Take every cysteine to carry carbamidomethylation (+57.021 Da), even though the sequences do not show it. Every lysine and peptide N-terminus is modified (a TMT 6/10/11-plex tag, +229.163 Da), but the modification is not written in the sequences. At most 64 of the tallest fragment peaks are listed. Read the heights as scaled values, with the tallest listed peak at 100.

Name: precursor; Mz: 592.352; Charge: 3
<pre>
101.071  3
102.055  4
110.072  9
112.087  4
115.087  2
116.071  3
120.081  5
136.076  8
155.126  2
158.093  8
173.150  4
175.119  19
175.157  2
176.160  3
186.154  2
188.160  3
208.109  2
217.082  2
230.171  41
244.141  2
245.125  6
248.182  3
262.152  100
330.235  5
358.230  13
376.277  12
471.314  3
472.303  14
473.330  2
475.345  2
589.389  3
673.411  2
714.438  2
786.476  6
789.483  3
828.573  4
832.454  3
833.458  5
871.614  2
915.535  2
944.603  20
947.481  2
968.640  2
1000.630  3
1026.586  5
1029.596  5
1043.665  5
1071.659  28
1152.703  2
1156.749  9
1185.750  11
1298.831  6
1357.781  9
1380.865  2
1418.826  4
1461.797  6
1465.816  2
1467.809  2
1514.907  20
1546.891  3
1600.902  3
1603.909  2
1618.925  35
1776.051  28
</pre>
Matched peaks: 175.119 = y1; 262.152 = y2; 832.454 = y7; 947.481 = y8; 358.230 = b1; 471.314 = b2; 828.573 = b3; 472.303 = b4++; 1071.659 = b5; 158.093 = y1-NH3; 244.141 = y2-H2O; 245.125 = y2-NH3; 1380.865 = b8-H2O; 330.235 = a1; 1043.665 = a5; 714.438 = int. IKDQ; 101.071 = Imm-Q; 112.087 = Imm-R-NH3; 230.171 = cleaved tag
Best match: QIKDQILTDSR, probability 99%
Calculated mass: 1774.0354 Da; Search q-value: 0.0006; From protein: WASH complex subunit 5 (WASHC5, Q12768); Species: Homo sapiens; Precursor neutral mass: 1774.034 Da

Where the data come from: The sample material stems from Homo sapiens. The digesting enzyme was trypsin. The spectra were recorded on Q Exactive HF-X. Where isotope peaks gave a fragment's charge, it was converted to its singly charged m/z.